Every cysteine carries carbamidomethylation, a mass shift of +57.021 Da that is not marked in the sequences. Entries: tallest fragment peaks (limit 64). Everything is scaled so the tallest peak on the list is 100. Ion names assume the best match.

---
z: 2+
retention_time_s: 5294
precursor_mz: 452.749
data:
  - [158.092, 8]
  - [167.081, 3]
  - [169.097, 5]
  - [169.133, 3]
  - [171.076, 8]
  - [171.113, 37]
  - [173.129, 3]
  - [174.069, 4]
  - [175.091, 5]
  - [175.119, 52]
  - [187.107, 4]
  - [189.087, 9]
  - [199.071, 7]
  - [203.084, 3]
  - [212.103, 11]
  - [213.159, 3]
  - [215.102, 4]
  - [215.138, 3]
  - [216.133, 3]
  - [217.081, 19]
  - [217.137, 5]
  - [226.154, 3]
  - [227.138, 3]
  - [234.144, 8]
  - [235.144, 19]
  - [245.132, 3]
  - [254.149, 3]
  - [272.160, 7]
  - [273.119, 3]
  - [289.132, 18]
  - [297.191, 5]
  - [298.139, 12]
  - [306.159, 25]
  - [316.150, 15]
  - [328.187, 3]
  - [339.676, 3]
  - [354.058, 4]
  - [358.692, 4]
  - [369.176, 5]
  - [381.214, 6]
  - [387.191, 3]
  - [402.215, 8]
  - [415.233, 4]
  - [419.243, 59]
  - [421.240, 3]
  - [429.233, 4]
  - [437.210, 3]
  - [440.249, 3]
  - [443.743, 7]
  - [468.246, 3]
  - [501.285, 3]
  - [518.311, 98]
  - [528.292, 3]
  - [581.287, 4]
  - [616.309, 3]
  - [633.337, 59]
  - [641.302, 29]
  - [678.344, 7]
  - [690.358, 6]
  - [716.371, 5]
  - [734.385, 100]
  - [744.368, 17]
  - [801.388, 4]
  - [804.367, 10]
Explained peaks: y1+ +R = 175.119 | y2+ +M = 306.159 | y3+ +L = 419.243 | y4+ +V = 518.311 | y5+ +D = 633.337 | y6+ +T = 734.385 | b2+ +GL = 171.113 | b3+ +T = 272.160 | b4+ +D = 387.191 | y1-NH3+ = 158.092 | y2-NH3+ = 289.132 | y3-NH3+ = 402.215 | y4-NH3+ = 501.285 | y5-NH3+ = 616.309 | y6-H2O+ = 716.371 | y6-H2O++ = 358.692 | y7-H2O++ = 415.233 | b3-H2O+ = 254.149 | b4-H2O+ = 369.176 | b5-H2O+ = 468.246 | precursor-H2O++ = 443.743 | internal DV-CO = 187.107 | internal TD-CO = 189.087 | internal TD-H2O = 199.071 | internal VL = 213.159 | internal DV = 215.102 | internal LT = 215.138 | internal TD = 217.081 | internal LM-CO = 217.137 | internal LM = 245.132 | internal TDV-H2O = 298.139 | internal TDV = 316.150 | internal DVL = 328.187 | internal LTDV = 429.233
Top hit: GLTDVLMR - 0.99
Molecular formula: C38H69N11O12S
Theoretical neutral mass: 903.4848 Da
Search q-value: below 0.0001
Organism: Ruegeria pomeroyi
Order taken from the database: G1-L2

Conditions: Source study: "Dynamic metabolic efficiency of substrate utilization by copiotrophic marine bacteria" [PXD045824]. Species in the dataset: Alteromonas macleodii and Ruegeria pomeroyi DSS-3. The sample: strain: DSS-3; material: cells; medium: acetate. The proteins underwent trypsin digestion. Run on Orbitrap Fusion.